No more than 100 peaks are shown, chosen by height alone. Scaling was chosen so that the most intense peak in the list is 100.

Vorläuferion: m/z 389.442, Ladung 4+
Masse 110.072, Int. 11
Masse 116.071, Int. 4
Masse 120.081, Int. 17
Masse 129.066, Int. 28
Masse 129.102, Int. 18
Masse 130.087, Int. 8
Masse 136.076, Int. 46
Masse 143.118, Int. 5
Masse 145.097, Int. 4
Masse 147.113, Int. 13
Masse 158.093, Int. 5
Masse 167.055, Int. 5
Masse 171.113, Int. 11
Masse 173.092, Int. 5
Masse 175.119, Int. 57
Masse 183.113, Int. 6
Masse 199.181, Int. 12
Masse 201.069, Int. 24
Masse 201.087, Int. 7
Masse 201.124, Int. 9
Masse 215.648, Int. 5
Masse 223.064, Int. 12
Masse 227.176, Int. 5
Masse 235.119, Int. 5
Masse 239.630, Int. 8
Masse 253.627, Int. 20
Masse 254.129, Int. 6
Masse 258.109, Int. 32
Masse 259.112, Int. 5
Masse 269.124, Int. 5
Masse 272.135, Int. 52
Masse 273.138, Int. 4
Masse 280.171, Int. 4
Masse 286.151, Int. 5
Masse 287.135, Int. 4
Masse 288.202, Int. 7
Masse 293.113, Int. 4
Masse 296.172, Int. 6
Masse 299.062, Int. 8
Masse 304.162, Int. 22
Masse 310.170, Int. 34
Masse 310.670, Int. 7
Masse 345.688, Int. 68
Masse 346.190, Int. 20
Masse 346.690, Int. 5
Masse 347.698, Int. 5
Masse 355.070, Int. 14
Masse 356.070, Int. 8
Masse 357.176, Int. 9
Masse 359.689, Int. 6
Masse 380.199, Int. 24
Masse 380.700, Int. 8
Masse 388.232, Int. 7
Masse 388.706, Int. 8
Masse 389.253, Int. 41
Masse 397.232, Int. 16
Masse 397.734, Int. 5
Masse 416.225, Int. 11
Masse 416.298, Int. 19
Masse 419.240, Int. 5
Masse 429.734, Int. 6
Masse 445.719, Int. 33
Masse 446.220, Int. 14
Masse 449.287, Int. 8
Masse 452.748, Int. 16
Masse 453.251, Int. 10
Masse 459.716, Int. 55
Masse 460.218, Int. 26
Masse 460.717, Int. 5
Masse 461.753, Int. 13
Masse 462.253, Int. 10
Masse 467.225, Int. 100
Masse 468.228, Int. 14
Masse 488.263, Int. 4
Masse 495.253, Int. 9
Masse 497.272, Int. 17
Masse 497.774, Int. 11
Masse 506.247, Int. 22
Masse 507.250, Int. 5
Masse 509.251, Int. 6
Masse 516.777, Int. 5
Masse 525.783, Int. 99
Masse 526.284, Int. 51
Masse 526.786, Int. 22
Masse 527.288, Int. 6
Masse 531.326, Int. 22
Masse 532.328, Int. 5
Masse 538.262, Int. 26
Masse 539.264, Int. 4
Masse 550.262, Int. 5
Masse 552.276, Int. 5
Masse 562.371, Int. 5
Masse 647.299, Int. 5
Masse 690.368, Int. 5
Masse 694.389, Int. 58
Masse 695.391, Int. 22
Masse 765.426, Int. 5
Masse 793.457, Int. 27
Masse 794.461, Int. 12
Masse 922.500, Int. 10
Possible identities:
* RDPHLAC[Nethylmaleimide]VAYER, firm, 99%
Molecular formula: C67H103N21O20S; Calculated mass: 1553.7409 Da; Cleavages seen: 9 of 11; Measured neutral mass: 1553.739 Da
Peaks accounted for: immonium H 110.072 | immonium Y 136.076 | y_1-NH3+ 158.093 | y_1+ 175.119 | internal PH 235.119 | b_4++ 253.627 | b_4++ isotope 254.129 | b_2+ 272.135 | b_2+ isotope 273.138 | y_2-H2O+ 286.151 | y_2-NH3+ 287.135 | internal YE 293.113 | y_2+ 304.162 | b_5++ 310.170 | b_5++ isotope 310.670 | b_6++ 345.688 | b_6++ isotope 346.190 | b_6++ 2nd isotope 346.690 | internal PHLA 419.240 | b_7++ 459.716 | b_7++ isotope 460.218 | b_7++ 2nd isotope 460.717 | y_3+ 467.225 | y_3+ isotope 468.228 | b_4+ 506.247 | b_4+ isotope 507.250 | b_8++ 509.251 | y_4+ 538.262 | y_4+ isotope 539.264 | internal PHLAC[Nethylmaleimide] 647.299 | b_6+ 690.368
Likely co-fragmented peptide: IGAEVYDKLR/3 at m/z 388.55, with b_2+ 171.113 | y_2+ 288.202 | y_3+ 416.298 | y_4+ 531.326 | y_5+ 694.389 | y_6+ 793.457 | y_7+ 922.500

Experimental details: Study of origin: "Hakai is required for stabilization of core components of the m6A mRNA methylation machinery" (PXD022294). Sample origin: Drosophila melanogaster. Conditions of this sample: strain: S2R+; material: cells; genotype: control knockdown (lacZ dsRNA). Proteins were subjected to digestion with trypsin. The instrument was Q Exactive Plus, and the fragmentation method was HCD.